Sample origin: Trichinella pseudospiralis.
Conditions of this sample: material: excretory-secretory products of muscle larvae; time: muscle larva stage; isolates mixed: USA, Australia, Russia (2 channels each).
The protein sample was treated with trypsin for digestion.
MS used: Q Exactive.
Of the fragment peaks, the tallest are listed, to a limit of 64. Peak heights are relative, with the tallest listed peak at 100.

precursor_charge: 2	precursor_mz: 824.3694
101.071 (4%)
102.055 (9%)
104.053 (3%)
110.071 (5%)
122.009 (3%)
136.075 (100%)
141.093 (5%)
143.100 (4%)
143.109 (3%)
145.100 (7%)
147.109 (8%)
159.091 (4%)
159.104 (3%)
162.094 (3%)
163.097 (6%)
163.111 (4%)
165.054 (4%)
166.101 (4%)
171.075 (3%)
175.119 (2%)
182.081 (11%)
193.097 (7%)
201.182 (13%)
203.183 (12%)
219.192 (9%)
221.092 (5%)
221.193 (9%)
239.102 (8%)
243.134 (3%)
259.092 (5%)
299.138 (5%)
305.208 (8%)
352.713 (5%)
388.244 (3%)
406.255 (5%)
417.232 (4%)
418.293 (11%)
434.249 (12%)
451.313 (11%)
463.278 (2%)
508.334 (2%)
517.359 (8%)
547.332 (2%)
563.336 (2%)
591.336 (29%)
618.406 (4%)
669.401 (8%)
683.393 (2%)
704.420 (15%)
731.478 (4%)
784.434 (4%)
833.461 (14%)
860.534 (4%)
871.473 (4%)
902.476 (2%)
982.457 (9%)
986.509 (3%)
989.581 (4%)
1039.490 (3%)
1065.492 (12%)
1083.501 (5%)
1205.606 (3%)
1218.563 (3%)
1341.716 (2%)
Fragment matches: 182.081 [y1], 239.102 [y2], 406.255 [b1], 463.278 [b2], 591.336 [b3], 704.420 [b4], 833.461 [b5], 982.457 [b6], 1083.501 [b7], 221.092 [y2-H2O], 1065.492 [b7-H2O], 563.336 [a3], 243.134 [internal IE], 101.071 [imm(Q)], 102.055 [imm(E)], 136.075 [imm(Y)], 305.208 [whole tag]
First choice: (+304.21)-TGQIEC(+45.99)TYYGY
Certainty: 99%
Competing matches: none in contention
Modified residues: an iTRAQ 8-plex tag on the N-terminus and methylthio (MMTS) blocking on C6
Molecular formula: C66[13C]7H106N15[15N]O23S2
Matched intensity: 50%
Bond coverage: 9 of 10
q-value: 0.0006